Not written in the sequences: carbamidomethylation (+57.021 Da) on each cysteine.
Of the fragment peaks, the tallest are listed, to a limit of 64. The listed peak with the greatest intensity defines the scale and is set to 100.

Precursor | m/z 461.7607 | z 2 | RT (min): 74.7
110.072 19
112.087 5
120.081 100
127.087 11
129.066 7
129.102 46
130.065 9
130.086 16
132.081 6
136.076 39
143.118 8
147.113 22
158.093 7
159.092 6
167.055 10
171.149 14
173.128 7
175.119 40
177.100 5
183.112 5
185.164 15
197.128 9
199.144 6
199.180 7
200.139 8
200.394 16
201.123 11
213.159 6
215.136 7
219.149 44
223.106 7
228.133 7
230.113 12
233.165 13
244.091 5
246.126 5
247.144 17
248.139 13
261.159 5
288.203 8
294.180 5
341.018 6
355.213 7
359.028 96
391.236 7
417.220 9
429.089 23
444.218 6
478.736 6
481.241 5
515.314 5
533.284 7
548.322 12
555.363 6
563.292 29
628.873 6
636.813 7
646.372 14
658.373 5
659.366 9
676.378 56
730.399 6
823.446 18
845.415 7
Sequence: VFLTTWR
Confidence: highly likely, 95%
Formula: C45H67N11O10 | Calculated mass: 921.5072 Da | Matched intensity: 35% | Backbone bonds with an ion: 4 of 6 | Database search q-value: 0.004 | Protein: AP-1 complex subunit beta-1 (GEV33_006471, A0A8J6LD66) | Protein positions: 190-196 | Organism: Tenebrio molitor
Fragment annotation: 112.09 Imm-R-NH3, 120.08 Imm-F, 158.09 y1-NH3, 159.09 Imm-W, 175.12 y1, 219.15 a2, 247.14 b2, 563.29 y4, 658.37 y5-H2O, 676.38 y5, 730.40 b6-H2O, 823.45 y6

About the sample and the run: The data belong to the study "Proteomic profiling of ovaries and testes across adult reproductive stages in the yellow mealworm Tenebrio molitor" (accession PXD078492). Sampled organism(s): Tenebrio molitor. Sample conditions: material: ovary; time: 1 days post-eclosion. Peptides were generated by digestion with trypsin. Fragment spectra were generated by HCD and measured on Q Exactive HF.